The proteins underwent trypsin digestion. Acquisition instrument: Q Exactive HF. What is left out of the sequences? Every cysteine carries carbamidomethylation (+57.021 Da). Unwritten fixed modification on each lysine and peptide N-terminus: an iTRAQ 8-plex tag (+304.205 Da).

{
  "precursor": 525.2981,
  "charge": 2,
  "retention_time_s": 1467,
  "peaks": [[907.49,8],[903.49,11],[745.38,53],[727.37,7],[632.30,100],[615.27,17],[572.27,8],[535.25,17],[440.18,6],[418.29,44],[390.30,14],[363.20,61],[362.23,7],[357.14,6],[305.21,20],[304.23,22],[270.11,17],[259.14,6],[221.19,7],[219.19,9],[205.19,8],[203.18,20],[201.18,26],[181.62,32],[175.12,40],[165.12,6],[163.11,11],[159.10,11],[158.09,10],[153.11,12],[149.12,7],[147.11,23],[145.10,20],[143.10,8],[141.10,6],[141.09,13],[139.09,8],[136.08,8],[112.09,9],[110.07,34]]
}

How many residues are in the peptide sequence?
A total of 7 residues.

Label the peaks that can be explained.
175.12 -> y1 +R, 363.20 -> y3 +ST, 535.25 -> y5 +GD, 632.30 -> y6 +P, 418.29 -> b1 +L, 158.09 -> y1-NH3, 259.14 -> y2-NH3, 615.27 -> y6-NH3, 390.30 -> a1, 270.11 -> internal PGD, 357.14 -> internal PGDS, 112.09 -> R-NH3 immonium

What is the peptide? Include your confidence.
LPGDSTR
Conf.: 95%

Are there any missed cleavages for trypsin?
Zero missed sites.

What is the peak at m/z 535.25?
You are looking at y5 at m/z 535.25, which corresponds to the last 5 residues (GDSTR), charge 1+.

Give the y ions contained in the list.
y1, y3, y5 and y6.